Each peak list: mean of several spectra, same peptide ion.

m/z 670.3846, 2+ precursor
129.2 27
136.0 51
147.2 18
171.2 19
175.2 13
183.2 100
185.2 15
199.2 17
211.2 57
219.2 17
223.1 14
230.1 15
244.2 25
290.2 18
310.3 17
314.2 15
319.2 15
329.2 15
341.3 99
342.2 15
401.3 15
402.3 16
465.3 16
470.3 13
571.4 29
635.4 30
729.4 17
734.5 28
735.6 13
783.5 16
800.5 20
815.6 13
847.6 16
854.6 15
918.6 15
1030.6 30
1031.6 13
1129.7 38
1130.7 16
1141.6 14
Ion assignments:
147.2,y1
244.2,y2
341.3,y3
470.3,y4
815.6,y7
1030.6,y9
1129.7,y10
211.2,b2
310.3,b3
183.2,a2
1031.6,y9 iso1
1130.7,y10 iso1
Candidates:
  PIVSQFVVEPPK (0.99)
PTMs: none
Molecular formula: C64H102N14O17
Explained intensity: 46%
Cleavages seen: 7 of 11
Order taken from the database: P1-I2, S4-Q5, F6-V8

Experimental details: The origin of the sample is Zea mays. Fragmentation type: HCD. Expect fragment mass errors of up to 0.5 m/z.